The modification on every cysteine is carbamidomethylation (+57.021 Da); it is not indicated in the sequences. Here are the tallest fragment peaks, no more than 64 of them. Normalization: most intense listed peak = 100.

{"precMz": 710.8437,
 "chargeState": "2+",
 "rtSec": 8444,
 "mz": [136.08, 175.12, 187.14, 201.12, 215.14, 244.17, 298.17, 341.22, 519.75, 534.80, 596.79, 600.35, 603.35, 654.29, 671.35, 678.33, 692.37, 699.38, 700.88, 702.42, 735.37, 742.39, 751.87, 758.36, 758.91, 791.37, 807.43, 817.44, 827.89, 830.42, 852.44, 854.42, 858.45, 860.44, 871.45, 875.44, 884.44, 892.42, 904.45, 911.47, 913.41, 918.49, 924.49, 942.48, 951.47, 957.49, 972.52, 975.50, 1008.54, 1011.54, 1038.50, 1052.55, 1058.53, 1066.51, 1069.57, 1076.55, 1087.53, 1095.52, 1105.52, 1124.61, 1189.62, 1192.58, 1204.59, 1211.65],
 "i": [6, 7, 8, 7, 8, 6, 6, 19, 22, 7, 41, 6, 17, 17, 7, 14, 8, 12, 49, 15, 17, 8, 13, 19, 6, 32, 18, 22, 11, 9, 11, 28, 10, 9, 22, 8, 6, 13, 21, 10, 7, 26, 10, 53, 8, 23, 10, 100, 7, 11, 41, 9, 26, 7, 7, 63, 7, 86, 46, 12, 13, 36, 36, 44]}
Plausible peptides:
* DLPGPSSIFCAEK [fairly confident, 90%]
PTMs: only the fixed ones
Formula: C62H97N15O21S
Share of listed intensity explained: 22%
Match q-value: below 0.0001
Order not shown by the fragments: D1-L2, P5-S6, S7-I8, F9-K13
Peak identities: 201.12 a2+; 519.75 y9++; 596.79 y11++; 654.29 y5+; 854.42 y7+; 1038.50 y9+; 1095.52 y10+; 1192.58 y11+

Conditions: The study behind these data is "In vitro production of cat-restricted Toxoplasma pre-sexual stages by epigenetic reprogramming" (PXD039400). Species listed for the study: Homo sapiens and Toxoplasma gondii RH. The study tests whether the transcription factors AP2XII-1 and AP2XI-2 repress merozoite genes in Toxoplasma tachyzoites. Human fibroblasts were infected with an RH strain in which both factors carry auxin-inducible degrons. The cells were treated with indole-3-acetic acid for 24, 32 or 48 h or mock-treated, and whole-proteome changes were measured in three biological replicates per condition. The sample: strain: RH AP2XII-1 mAID / AP2XI-2 mAID; material: infected human foreskin fibroblast cells; genotype: AP2XII-1 and AP2XI-2 conditional double knockdown (auxin-inducible degron); treatment: indole-3-acetic acid (AP2 depletion); time: 48 h; medium: DMEM with 10% fetal bovine serum. The protease used was trypsin. Source instrument: Q Exactive HF.